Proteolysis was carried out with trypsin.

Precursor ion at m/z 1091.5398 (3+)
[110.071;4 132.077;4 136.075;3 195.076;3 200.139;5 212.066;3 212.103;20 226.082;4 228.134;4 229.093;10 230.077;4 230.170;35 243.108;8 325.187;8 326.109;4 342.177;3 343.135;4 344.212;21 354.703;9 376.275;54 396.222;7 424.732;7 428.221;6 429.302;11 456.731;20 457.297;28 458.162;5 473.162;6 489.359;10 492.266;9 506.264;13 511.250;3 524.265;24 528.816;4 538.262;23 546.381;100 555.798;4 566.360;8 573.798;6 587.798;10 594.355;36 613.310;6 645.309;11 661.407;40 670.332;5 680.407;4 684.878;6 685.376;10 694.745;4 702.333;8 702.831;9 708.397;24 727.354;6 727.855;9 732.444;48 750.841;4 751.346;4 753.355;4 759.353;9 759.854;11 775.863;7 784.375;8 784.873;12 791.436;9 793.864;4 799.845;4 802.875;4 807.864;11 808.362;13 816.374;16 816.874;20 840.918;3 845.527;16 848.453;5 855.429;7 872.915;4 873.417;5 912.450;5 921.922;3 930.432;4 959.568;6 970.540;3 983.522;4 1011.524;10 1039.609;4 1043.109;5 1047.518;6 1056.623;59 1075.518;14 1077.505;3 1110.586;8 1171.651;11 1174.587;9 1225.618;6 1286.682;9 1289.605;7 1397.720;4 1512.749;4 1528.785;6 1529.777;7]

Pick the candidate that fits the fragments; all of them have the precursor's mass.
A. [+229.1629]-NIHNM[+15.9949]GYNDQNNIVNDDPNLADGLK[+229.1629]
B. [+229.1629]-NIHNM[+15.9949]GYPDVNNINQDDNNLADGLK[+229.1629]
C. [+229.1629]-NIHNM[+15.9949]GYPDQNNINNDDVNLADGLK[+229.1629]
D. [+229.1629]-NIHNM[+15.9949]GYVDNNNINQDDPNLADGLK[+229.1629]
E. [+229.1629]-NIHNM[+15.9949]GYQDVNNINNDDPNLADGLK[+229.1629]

Best fit: D
Tally of matched b and y ions: 22 for A, 18 for B, 18 for C, 31 for D and 22 for E.

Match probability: 99%
Ions assigned: 110.071 (immonium H), 136.075 (immonium Y), 200.139 (int NI-CO), 212.103 (int PN), 228.134 (int NI), 229.093 (int NN), 230.077 (int DN), 230.170 (cleaved tag), 243.108 (int NQ), 325.187 (int PNL), 342.177 (int NNI), 343.135 (int NNN), 344.212 (b1), 354.703 (b4++), 376.275 (y1), 396.222 (int PNLA), 428.221 (b5++), 429.302 (a2), 456.731 (b6++), 457.297 (b2), 458.162 (int DNNN), 473.162 (int NQDD), 489.359 (y2), 511.250 (int PNLAD), 528.816 (y8++), 538.262 (b7++), 546.381 (y3), 566.360 (a3), 587.798 (b8++), 594.355 (b3), 645.309 (b9++), 661.407 (y4), 680.407 (a4), 702.333 (b10++), 702.831 (b10++ isotope), 708.397 (b4), 732.444 (y5), 750.841 (b11-NH3++), 751.346 (b11-NH3++ isotope), 759.353 (b11++), 759.854 (b11++ isotope), 791.436 (b5-CH4SO), 807.864 (b12-NH3++), 808.362 (b12-NH3++ isotope), 816.374 (b12++), 816.874 (b12++ isotope), 845.527 (y6), 848.453 (b6-CH4SO), 855.429 (b5), 872.915 (b13++), 873.417 (b13++ isotope), 912.450 (b6), 959.568 (y7), 1011.524 (b7-CH4SO), 1047.518 (a7), 1056.623 (y8), 1075.518 (b7), 1110.586 (b8-CH4SO), 1171.651 (y9), 1174.587 (b8), 1225.618 (b9-CH4SO), 1286.682 (y10), 1289.605 (b9), 1397.720 (y11-NH3), 1528.785 (y12), 1529.777 (y12 isotope)